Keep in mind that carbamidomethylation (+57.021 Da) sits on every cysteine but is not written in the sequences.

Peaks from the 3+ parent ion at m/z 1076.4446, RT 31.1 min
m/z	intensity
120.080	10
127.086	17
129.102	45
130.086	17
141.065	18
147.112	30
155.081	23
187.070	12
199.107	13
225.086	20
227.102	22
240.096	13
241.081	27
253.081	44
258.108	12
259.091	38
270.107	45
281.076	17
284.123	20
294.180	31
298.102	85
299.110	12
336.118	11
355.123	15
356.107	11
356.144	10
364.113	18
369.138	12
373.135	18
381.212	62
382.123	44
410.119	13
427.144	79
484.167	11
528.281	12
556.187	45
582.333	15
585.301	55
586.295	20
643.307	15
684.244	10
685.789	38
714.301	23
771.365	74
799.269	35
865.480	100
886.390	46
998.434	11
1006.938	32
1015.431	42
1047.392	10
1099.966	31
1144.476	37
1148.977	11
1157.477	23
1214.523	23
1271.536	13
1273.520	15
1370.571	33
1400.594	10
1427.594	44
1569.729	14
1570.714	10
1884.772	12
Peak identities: imm F 120.080; internal GP-CO 127.086; y1-H2O 129.102; y1-NH3 130.086; y1 147.112; internal GP 155.081; internal GE 187.070; internal PE-CO 199.107; internal PE 227.102; internal EQ-H2O 240.096; internal EE-H2O 241.081; internal EQ 258.108; internal EE 259.091; internal EGP 284.123; y2 294.180; internal EQD-H2O 355.123; internal PEE 356.144; internal EQD 373.135; y3 381.212; y4 528.281; y5 585.301; y12++ 685.789; y13++ 714.301; y7 771.365; y8 886.390; y19++ 1006.938; y9 1015.431; y21++ 1099.966; y10 1144.476; y22-NH3++ 1148.977; y22++ 1157.477; y24++ 1271.536; y11 1273.520; y12 1370.571; y13 1427.594; y18 1884.772
Top hit: (+42.01)-QEEEQDLDGEKGPSSEGPEEEDGEGFSFK
Match probability: 0.98
Error: -3.2 ppm
Cleavages seen: 17 of 28
Precursor neutral mass: 3226.312 Da

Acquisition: Taxonomy: Homo sapiens. Recorded for this sample: material: primary proximal tubular epithelial cells; method: SILAC spike-in (heavy reference), Q Exactive. How were the ions fragmented? By HCD.